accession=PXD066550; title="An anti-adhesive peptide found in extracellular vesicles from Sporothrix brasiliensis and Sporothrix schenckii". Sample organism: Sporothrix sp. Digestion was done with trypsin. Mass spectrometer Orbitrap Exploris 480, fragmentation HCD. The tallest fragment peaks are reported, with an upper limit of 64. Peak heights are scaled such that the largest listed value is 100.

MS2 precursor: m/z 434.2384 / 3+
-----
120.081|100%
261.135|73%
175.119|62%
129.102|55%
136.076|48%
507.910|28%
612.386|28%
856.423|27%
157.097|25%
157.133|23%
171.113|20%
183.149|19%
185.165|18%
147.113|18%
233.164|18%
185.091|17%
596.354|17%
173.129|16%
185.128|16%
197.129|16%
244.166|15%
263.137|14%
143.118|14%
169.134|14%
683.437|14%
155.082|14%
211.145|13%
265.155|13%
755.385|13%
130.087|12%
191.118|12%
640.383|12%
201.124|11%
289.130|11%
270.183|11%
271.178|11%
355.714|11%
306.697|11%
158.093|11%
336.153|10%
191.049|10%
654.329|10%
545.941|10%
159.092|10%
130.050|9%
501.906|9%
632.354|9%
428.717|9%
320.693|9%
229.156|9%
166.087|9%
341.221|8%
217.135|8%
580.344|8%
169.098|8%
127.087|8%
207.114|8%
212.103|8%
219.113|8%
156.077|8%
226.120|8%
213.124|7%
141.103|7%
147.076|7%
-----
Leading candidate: IAFLTTNHIDR
Confidence: 0.99
Formula: C58H93N17O17 | Error: -0.1 ppm | Intensity explained: 25% | Cleavages seen: 5 of 10 | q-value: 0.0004 | Precursor neutral mass: 1299.693 Da | Order taken from the database: I1-A2, F3-L4, N7-D10
Ion assignments:
-----
120.081|100% F immonium
261.135|73% none
175.119|62% y1
129.102|55% none
136.076|48% none
507.910|28% none
612.386|28% none
856.423|27% y7
157.097|25% none
157.133|23% a2
171.113|20% none
183.149|19% none
185.165|18% none
147.113|18% none
233.164|18% none
185.091|17% none
596.354|17% none
173.129|16% none
185.128|16% b2
197.129|16% none
244.166|15% none
263.137|14% none
143.118|14% none
169.134|14% none
683.437|14% none
155.082|14% none
211.145|13% none
265.155|13% none
755.385|13% y6
130.087|12% none
191.118|12% none
640.383|12% none
201.124|11% none
289.130|11% none
270.183|11% none
271.178|11% none
355.714|11% none
306.697|11% none
158.093|11% y1-NH3
336.153|10% none
191.049|10% none
654.329|10% y5
545.941|10% none
159.092|10% none
130.050|9% none
501.906|9% none
632.354|9% none
428.717|9% y7++
320.693|9% none
229.156|9% none
166.087|9% none
341.221|8% none
217.135|8% none
580.344|8% none
169.098|8% none
127.087|8% none
207.114|8% none
212.103|8% none
219.113|8% none
156.077|8% none
226.120|8% none
213.124|7% none
141.103|7% none
147.076|7% none
-----